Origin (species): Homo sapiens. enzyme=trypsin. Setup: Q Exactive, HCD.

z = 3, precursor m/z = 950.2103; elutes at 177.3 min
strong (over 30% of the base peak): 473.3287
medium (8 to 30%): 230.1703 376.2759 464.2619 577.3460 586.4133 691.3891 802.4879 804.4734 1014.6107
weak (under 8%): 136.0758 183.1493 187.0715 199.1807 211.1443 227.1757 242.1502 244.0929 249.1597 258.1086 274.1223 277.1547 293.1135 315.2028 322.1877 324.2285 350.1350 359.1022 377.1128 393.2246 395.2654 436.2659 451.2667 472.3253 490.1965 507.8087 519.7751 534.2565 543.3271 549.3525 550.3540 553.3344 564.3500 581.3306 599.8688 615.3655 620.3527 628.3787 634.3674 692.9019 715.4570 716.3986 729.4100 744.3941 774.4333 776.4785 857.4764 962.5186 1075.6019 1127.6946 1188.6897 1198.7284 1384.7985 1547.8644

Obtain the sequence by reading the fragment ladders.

The precursor appears at m/z 950.2103 with charge 3+; its neutral mass is 2847.609 Da.

y-ion ladder, read starting at the C-terminus, from H2O plus a proton (19.018):
y1 376.2759: +357.2581 = K(+229.16)
y2 473.3287: +97.0528 = P
y3 586.4133: +113.0846 = L/I
y4 715.4570: +129.0437 = E
y5 802.4879: +87.0309 = S
y6 962.5186: +160.0307 = C(+57.02)
y7 1075.6019: +113.0833 = L/I
y8 1188.6897: +113.0878 = L/I
End of the y ladder to MH+: 1659.93 = a gap that this step does not resolve

Take a proton (1.007) as the start and read the b series from the N-terminus:
b? 322.1877: +321.1804 = a gap that this step does not resolve
b? 393.2246: +71.0369 = A
b? 464.2619: +71.0373 = A
b? 577.3460: +113.0841 = L/I
b? 634.3674: +57.0214 = G
b? 691.3891: +57.0217 = G
b? 804.4734: +113.0843 = L/I
b? 1014.6107: +210.1373 = possibly L/I + P (order not shown)
b? 1127.6946: +113.0839 = L/I
b? 1198.7284: +71.0338 = A
b? 1384.7985: +186.0701 = possibly W, or A + D, or E + G (order not shown)
b? 1547.8644: +163.0659 = Y

b 1547.8644 plus y 1188.6897 differs from the neutral mass plus two protons by 113.07 = L/I

Result: <321.1804>AALGGL<210.1373>LA<186.0701>YLLLC(+57.02)SELPK(+229.16), incomplete where a mass is shown. L = Leu or Ile.

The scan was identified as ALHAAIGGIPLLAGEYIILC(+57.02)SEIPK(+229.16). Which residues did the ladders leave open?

ALH weighs 321.180, for the gap of 321.1804.
PL weighs 210.137, for the gap of 210.1373.
GE weighs 186.064, for the gap of 186.0701.
Calculated mass 2847.614 Da; observed 2847.609 Da.

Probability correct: 99%
Fragment ions:
ion	m/z
Y immonium	136.0758
internal-IP-CO	183.1493
internal-GE	187.0715
internal-LL-CO	199.1807
internal-IP	211.1443
internal-LL	227.1757
whole tag	230.1703
internal-AIG	242.1502
internal-YI-CO	249.1597
internal-AGE	258.1086
internal-LC(+57.02)	274.1223
internal-YI	277.1547
internal-EY	293.1135
b3	322.1877
internal-IPL	324.2285
internal-GEY	350.1350
internal-C(+57.02)SE-H2O	359.1022
y1	376.2759
internal-C(+57.02)SE	377.1128
b4	393.2246
internal-PLLA	395.2654
a5	436.2659
b10(2+)	451.2667
b5	464.2619
y2	473.3287
internal-LC(+57.02)SE	490.1965
b11(2+)	507.8087
a6	549.3525
b12(2+)	564.3500
b6	577.3460
internal-PLLAGE	581.3306
y3	586.4133
b13(2+)	599.8688
b14(2+)	628.3787
b7	634.3674
b8	691.3891
b15(2+)	692.9019
y4	715.4570
b16(2+)	774.4333
a9	776.4785
y5	802.4879
b9	804.4734
y6	962.5186
b11	1014.6107
y7	1075.6019
b12	1127.6946
y8	1188.6897
b13	1198.7284
b15	1384.7985
b16	1547.8644